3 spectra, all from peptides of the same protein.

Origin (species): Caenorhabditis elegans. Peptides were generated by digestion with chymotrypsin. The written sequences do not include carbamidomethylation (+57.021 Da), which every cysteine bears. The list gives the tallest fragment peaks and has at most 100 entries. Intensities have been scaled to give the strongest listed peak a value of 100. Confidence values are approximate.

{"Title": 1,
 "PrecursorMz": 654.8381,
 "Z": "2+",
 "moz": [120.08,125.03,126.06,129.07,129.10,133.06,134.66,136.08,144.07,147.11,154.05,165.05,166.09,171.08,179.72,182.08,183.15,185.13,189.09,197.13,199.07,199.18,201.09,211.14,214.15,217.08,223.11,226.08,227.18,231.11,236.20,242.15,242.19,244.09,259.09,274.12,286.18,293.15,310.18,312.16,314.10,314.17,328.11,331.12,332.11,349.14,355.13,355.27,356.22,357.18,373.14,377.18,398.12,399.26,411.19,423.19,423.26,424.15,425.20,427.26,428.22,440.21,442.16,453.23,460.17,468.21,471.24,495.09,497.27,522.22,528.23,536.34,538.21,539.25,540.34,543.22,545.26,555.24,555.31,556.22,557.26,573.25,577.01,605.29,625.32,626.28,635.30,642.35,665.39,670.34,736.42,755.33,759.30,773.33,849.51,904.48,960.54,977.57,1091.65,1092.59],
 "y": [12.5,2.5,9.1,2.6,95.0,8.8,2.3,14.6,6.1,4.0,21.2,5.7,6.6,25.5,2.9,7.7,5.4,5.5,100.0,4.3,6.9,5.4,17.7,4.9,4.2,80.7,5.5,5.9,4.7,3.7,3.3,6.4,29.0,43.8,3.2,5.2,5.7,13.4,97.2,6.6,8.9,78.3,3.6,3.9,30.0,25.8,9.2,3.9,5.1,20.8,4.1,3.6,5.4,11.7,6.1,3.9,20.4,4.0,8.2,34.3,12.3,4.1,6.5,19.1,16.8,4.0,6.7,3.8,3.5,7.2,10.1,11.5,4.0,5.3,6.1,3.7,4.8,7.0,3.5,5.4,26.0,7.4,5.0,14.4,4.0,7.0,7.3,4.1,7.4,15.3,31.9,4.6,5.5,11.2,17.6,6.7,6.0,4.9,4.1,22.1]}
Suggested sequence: SEDQLAEIIKY
Confidence in the match: 99%
Interpreted peaks: 136.08: imm(Y), 182.08: y1, 185.13: int LA, 189.09: a2, 199.07: b2-H2O, 199.18: int II-CO, 201.09: int AE, 214.15: int QL-CO, 217.08: b2, 227.18: int II, 242.15: int QL, 242.19: int IK, 244.09: int DQ, 293.15: y2-NH3, 310.18: y2, 314.10: b3-H2O, 314.17: int LAE, 332.11: b3, 355.13: int EDQ-H2O, 355.27: int IIK, 356.22: int EII, 357.18: int DQL, 373.14: int EDQ, 423.26: y3, 427.26: int LAEI, 428.22: int DQLA, 442.16: b4-H2O, 460.17: b4, 536.34: y4, 555.24: b5-H2O, 556.22: b5-NH3, 573.25: b5, 626.28: b6-H2O, 665.39: y5, 736.42: y6, 755.33: b7-H2O, 773.33: b7, 849.51: y7, 960.54: y8-NH3, 977.57: y8, 1092.59: y9

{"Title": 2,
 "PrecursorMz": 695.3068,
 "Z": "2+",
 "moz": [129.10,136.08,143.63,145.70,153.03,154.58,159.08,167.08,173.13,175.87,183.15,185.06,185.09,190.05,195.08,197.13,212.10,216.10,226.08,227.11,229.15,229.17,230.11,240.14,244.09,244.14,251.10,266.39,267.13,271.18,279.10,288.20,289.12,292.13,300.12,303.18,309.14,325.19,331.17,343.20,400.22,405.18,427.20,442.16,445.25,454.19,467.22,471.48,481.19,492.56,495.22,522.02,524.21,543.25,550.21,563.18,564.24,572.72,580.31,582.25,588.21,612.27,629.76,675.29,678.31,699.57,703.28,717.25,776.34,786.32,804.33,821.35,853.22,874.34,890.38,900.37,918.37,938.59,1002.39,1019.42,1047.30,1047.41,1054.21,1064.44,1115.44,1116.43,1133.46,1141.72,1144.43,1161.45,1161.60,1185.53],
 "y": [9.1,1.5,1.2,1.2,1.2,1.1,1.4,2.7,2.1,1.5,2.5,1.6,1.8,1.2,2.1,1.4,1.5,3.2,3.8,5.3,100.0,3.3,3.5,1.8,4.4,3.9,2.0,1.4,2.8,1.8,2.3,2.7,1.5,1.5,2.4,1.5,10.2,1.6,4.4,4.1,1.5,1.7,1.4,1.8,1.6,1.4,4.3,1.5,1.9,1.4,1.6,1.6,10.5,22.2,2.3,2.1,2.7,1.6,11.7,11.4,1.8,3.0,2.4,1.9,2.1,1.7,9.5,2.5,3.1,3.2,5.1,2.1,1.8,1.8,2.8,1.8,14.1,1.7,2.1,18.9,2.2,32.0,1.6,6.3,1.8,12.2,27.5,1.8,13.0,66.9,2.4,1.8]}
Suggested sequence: SRSPDCTNENPL
Confidence in the match: 99%
Interpreted peaks: 167.08: int SP-H2O, 185.09: int SP, 212.10: int NP, 216.10: int TN, 226.08: int NE-H2O, 227.11: b2-NH3, 229.15: y2, 244.09: int NE, 244.14: b2, 300.12: int SPD, 303.18: a3, 325.19: y3-H2O, 331.17: b3, 343.20: y3, 524.21: b9²⁺, 543.25: b5, 572.72: b10-NH3²⁺, 588.21: int PDCTN, 629.76: b11²⁺, 675.29: a6, 703.28: b6, 717.25: int PDCTNE, 776.34: a7, 786.32: b7-H2O, 804.33: b7, 890.38: a8, 900.37: b8-H2O, 918.37: b8, 1019.42: a9, 1047.41: b9, 1133.46: a10, 1144.43: b10-NH3, 1161.45: b10

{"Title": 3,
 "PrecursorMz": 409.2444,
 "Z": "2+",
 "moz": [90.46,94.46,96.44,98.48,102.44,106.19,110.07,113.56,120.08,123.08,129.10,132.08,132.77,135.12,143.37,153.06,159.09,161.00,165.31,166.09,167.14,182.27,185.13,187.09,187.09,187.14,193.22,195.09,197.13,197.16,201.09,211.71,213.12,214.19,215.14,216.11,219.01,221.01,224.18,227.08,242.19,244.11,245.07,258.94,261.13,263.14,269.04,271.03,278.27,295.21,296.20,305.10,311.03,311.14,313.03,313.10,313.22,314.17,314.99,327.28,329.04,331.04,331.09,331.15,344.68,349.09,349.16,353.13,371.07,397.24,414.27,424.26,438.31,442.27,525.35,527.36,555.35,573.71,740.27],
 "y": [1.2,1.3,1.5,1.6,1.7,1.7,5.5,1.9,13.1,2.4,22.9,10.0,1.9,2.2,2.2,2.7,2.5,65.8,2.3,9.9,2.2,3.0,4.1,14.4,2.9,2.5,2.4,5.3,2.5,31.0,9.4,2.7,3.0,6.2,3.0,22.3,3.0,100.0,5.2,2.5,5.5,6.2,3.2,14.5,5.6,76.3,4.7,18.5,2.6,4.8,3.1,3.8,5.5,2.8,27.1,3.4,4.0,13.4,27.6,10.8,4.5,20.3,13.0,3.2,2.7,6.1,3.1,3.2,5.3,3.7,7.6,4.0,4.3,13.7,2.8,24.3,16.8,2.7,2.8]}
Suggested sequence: KIAEIPF
Confidence in the match: 99%
Interpreted peaks: 120.08: imm(F), 166.09: y1, 213.12: b4-NH3²⁺, 214.19: a2, 224.18: b2-H2O, 242.19: b2, 263.14: y2, 295.21: b3-H2O, 296.20: b3-NH3, 313.22: b3, 314.17: int IAE, 414.27: a4, 424.26: b4-H2O, 442.27: b4, 527.36: a5, 555.35: b5

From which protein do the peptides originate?
Sodium/potassium-transporting ATPase subunit alpha (eat-6, Q27461).

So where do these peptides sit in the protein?
SRSPDCTNENPL (204-215), KIAEIPF (453-459), SEDQLAEIIKY (647-657).

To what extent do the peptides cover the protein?
A total of 30 of 996 residues (3%).